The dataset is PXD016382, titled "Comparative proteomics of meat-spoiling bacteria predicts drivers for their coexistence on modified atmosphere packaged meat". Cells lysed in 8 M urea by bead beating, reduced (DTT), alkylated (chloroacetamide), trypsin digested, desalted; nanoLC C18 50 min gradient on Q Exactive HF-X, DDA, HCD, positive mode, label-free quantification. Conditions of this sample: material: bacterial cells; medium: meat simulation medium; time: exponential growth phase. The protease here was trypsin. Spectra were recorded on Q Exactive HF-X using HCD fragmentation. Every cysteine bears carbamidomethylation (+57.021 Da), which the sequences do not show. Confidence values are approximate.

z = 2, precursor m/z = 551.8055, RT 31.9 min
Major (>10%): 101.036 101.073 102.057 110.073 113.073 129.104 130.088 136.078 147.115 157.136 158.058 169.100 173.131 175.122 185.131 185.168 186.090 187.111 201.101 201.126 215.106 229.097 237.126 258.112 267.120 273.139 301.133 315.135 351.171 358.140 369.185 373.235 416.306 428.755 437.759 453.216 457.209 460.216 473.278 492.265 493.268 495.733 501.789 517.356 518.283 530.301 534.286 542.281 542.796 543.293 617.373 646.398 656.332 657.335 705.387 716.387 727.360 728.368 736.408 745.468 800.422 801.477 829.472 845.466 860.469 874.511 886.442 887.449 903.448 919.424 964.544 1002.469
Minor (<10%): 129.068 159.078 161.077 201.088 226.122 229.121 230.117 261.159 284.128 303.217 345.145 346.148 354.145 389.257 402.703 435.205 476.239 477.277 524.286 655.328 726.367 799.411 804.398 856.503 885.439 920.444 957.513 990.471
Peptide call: [Carbamyl]-GGAEVETLRK (0.90)
Modifications: carbamylation on the N-terminus; Theoretical neutral mass: 1101.5778 Da; Mass error: +16.9 ppm; Source protein: Small ribosomal subunit protein uS3 (rpsC, A0A1D2KUI7); Observed mass: 1101.596 Da
Peak labels:
b1	101.036
Imm-E	102.057
y1-18	129.104
y1-17	130.088
y1	147.115
b2	158.058
a3	201.101
b3	229.097
internal-GAE	258.112
y2	303.217
b4	358.140
y6^2	373.235
y3	416.306
y7-18^2	428.755
y7^2	437.759
b5	457.209
y8^2	473.278
y9^2	501.789
y4	517.356
prec-18^2	542.796
prec-17^2	543.293
y5	646.398
y6	745.468
y7-18	856.503
y7	874.511